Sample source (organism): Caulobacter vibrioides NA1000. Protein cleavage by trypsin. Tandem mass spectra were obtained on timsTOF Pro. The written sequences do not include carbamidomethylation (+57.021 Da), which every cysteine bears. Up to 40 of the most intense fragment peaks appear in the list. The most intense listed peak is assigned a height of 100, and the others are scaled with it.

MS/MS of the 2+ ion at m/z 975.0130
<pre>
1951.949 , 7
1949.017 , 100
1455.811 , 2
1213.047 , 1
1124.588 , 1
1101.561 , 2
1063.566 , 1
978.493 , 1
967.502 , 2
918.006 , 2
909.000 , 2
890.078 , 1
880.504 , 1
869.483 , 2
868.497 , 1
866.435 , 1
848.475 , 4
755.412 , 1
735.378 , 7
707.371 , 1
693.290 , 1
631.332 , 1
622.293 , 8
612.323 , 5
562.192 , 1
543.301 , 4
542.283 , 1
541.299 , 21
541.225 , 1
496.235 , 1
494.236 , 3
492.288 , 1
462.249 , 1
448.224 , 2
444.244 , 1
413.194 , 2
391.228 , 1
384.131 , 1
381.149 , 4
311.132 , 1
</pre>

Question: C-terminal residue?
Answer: Lysine, i.e. K.

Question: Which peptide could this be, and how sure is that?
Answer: DQHLQILFDQVAPPEAK (secure, 99%)

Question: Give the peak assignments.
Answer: 444.244 [y4]; 541.299 [y5]; 612.323 [y6]; 1101.561 [y10]; 1455.811 [y13]; 381.149 [b3]; 494.236 [b4]; 622.293 [b5]; 735.378 [b6]; 848.475 [b7]; 866.435 [b15++]; 542.283 [y10-H2O++]; 909.000 [y16-NH3++]; 978.493 [b8-NH3]; 1949.017 [parent]